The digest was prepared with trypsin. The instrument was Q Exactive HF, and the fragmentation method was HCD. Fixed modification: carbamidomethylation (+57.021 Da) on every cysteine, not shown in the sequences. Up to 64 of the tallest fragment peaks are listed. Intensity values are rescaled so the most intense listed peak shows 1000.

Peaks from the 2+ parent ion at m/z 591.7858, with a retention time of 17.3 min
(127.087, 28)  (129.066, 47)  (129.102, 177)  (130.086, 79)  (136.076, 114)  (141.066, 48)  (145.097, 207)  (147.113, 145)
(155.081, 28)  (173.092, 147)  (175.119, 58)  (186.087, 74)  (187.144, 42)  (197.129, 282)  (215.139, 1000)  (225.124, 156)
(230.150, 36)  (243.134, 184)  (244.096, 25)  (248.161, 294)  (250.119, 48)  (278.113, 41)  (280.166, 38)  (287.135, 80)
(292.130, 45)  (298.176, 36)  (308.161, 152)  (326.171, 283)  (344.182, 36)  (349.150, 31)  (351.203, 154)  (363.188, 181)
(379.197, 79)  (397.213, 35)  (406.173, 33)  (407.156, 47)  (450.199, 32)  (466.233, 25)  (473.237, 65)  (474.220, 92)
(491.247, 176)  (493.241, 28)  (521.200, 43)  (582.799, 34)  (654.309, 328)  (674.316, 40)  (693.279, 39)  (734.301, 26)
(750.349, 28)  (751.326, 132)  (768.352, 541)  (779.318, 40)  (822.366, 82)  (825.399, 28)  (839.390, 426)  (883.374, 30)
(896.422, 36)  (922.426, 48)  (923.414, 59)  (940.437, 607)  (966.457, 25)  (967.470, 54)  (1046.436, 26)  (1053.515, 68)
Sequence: ELTANYQDTK, 99%
Mods: none | Calculated monoisotopic mass: 1181.5564 Da | Error: +0.5 ppm | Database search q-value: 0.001
Annotation: 147.113 y1, 248.161 y2, 363.188 y3, 491.247 y4, 654.309 y5, 768.352 y6, 839.390 y7, 940.437 y8, 1053.515 y9, 243.134 b2, 344.182 b3, 129.102 y1-18, 130.086 y1-17, 230.150 y2-18, 473.237 y4-18, 474.220 y4-17, 750.349 y6-18, 751.326 y6-17, 822.366 y7-17, 922.426 y8-18, 923.414 y8-17, 225.124 b2-18, 326.171 b3-18, 397.213 b4-18, 674.316 b6-18, 215.139 a2, 145.097 TA-28 internal, 155.081 TA-18 internal, 173.092 TA internal, 186.087 AN internal, 250.119 NY-28 internal, 278.113 NY internal, 287.135 TAN internal, 292.130 YQ internal, 349.150 ANY internal, 406.173 NYQ internal, 407.156 YQD internal, 450.199 TANY internal, 521.200 NYQD internal, 136.076 imm(Y)